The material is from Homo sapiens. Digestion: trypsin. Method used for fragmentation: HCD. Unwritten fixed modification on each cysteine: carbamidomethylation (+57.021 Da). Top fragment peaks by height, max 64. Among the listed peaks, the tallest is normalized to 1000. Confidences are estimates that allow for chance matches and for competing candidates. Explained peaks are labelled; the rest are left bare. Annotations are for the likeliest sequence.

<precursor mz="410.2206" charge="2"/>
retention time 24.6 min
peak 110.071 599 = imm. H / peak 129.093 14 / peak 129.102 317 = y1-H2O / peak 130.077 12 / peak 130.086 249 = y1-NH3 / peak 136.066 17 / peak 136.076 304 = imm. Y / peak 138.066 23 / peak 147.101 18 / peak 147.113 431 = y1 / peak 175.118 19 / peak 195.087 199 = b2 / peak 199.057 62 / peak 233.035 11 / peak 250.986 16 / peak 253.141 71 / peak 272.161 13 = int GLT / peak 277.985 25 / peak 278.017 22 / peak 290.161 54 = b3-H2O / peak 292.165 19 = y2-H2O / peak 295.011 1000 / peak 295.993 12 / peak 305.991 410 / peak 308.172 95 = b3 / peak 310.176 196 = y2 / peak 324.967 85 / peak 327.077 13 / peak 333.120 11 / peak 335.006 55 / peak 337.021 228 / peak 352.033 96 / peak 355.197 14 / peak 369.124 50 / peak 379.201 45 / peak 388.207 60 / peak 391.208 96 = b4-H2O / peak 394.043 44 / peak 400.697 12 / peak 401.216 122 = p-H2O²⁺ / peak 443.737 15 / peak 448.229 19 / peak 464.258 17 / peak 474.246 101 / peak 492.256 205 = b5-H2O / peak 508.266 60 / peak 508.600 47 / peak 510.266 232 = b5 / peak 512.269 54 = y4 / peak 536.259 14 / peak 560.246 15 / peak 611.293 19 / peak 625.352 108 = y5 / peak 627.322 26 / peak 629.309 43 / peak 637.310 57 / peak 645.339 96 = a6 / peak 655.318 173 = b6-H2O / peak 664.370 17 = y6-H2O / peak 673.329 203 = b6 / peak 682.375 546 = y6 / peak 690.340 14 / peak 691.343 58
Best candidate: HGLTTYK
Match confidence: confident, 98%
Modifications: none; Molecular formula: C37H58N10O11; Theoretical neutral mass: 818.4287 Da; Precursor error: -2.4 ppm; Intensity explained: 59%; Bonds covered: 5 of 6; Taxon: Homo sapiens; Precursor neutral mass: 818.427 Da; Stretches of unproven order: none